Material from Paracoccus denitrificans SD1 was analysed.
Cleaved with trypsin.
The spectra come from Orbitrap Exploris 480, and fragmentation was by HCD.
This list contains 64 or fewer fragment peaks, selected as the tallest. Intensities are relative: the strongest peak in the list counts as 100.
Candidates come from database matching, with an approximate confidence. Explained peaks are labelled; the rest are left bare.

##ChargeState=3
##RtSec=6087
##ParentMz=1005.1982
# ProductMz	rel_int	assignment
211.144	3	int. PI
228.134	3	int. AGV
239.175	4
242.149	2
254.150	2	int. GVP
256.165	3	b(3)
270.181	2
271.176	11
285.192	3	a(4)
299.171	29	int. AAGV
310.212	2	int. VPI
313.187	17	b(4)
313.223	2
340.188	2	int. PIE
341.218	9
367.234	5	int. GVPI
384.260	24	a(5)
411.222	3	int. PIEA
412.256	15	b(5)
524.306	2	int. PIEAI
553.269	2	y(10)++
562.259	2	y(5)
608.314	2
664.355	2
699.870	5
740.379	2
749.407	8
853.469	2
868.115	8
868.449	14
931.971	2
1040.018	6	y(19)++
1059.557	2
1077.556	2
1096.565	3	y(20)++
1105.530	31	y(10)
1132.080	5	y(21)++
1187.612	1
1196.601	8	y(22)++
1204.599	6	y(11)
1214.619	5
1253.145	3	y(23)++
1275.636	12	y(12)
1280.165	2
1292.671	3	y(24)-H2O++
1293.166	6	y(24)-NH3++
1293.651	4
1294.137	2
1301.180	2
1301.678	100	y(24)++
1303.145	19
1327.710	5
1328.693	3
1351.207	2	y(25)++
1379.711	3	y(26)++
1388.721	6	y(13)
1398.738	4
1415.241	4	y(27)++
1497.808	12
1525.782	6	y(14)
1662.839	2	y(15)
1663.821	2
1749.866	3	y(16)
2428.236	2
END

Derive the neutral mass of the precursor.
3012.573 Da. Working: subtract the proton mass 1.00728 from the m/z, then multiply by 3.

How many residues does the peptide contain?
The peptide has 29 residues.

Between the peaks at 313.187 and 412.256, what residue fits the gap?
Measured gap 99.069 versus residue mass 99.068: a match to valine (V).

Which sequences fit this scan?
IAAGVPIEAISEISHHIAVPTTMLSGQDR
Certainty: almost certain, 99%

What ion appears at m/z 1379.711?
For m/z 1379.711, the assignment is y(26)++: the last 26 residues (GVPIEAISEISHHIAVPTTMLSGQDR), charge 2+.

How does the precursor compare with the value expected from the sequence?
Expected m/z 1005.1974; deviation +0.8 ppm.